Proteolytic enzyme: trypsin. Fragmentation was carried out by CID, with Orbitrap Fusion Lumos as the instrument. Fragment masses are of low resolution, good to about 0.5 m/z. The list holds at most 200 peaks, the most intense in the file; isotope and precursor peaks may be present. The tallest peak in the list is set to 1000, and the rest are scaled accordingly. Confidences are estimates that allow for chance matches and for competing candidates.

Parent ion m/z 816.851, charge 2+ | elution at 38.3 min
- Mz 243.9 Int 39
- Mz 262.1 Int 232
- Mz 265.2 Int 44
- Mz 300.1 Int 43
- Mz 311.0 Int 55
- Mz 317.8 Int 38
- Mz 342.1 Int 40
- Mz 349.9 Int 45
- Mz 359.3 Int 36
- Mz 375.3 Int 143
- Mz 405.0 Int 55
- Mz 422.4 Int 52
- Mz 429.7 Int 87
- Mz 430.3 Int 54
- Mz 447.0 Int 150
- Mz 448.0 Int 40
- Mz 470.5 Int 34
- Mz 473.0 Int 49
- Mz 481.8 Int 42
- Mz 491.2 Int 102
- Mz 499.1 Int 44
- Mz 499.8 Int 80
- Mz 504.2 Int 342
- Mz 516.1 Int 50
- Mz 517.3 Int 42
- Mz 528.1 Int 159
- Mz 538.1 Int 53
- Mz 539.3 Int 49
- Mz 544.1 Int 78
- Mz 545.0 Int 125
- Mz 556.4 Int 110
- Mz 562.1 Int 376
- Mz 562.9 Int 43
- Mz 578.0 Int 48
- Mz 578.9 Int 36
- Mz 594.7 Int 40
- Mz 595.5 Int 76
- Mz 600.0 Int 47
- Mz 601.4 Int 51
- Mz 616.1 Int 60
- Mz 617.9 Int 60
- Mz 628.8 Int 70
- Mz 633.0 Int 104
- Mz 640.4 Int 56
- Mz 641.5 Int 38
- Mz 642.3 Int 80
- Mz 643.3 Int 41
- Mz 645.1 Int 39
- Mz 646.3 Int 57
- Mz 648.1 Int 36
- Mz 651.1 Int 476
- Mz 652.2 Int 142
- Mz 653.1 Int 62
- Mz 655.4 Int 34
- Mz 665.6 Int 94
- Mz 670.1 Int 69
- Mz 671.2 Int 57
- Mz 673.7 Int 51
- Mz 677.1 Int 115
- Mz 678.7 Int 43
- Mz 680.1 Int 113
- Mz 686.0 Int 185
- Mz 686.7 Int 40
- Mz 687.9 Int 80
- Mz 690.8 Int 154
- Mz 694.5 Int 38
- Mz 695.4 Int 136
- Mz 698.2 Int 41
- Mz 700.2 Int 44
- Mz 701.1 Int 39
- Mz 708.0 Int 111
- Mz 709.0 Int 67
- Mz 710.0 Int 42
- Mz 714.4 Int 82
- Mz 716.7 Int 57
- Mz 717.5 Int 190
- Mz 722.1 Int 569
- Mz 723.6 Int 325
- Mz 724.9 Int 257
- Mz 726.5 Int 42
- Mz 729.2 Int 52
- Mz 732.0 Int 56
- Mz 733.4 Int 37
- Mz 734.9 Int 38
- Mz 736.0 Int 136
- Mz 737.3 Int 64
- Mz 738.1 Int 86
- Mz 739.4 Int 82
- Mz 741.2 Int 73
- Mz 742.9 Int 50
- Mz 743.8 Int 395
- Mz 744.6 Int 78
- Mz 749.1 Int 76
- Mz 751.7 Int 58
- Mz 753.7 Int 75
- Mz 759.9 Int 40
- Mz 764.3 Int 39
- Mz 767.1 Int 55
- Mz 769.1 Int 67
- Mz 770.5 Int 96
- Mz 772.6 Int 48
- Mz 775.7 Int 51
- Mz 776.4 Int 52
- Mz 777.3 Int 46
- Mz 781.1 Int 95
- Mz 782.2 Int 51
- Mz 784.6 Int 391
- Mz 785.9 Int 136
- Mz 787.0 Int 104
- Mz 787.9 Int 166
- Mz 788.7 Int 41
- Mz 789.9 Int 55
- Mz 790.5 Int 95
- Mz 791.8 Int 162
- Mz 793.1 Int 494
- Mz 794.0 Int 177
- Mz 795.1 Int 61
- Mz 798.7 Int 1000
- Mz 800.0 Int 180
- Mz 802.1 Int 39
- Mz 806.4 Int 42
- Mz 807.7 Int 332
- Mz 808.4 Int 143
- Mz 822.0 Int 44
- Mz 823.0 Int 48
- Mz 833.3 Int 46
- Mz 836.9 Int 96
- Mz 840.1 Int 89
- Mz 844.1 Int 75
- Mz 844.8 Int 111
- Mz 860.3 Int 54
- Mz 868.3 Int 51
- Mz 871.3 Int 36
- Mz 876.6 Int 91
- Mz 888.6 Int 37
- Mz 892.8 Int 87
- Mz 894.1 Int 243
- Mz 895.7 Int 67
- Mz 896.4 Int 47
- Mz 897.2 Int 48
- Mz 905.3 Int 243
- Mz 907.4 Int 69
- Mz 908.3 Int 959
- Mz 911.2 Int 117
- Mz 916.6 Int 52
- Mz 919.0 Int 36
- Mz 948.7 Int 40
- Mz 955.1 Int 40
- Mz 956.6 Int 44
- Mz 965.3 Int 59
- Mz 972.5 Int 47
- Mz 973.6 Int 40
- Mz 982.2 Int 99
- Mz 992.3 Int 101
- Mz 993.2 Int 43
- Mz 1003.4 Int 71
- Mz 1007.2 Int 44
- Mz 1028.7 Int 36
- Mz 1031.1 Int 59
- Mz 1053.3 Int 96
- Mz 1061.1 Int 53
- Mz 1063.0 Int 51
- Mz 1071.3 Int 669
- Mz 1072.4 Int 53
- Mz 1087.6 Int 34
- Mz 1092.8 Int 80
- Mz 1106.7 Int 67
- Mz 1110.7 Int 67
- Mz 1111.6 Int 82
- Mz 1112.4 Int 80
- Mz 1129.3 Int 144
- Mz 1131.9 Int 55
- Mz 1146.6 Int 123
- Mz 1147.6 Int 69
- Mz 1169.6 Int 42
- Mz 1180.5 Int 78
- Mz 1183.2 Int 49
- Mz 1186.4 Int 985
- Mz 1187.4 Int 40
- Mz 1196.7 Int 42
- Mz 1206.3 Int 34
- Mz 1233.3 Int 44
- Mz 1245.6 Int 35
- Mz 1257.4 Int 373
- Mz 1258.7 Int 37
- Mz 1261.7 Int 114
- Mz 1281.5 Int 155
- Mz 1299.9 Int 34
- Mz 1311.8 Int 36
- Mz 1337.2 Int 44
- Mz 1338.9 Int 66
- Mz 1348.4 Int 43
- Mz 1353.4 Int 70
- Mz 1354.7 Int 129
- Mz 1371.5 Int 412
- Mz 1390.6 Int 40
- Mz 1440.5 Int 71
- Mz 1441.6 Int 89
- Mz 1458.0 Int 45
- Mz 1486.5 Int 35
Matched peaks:
y3 +LSR	375.3
y4 +E	504.2
y5 +M[Oxidation]	651.1
y6 +A	722.1
y7 +A	793.1
y8 +D	908.3
y9 +Y	1071.3
y10 +D	1186.4
y11 +A	1257.4
y12 +N	1371.5
y13^2 +N	743.8
b4	447.0
b5 +D	562.1
b6 +Y	724.9
b7 +D	840.1
b8 +A	911.2
b9 +A	982.2
b10 +M[Oxidation]	1129.3
y9-H2O	1053.3
b5-H2O	544.1
b5-NH3	545.0
b13-H2O	1440.5
y2 or b2	262.1
p-H2O^2	807.7
b4 iso1	448.0
b5 iso1	562.9
y5 iso1	652.2
y7 iso1	794.0
y9 iso1	1072.4
y10 iso1	1187.4
Possible sequences:
1) FNNADYDAAM[Oxidation]ELSR | near certain, 99%
Modifications: oxidation on M10 | Chemical formula: C68H101N19O26S | Share of listed intensity explained: 39% | Bond coverage: 11 of 13 | Observed mass: 1631.687 Da | Order not fixed by the main ion series: L12-R14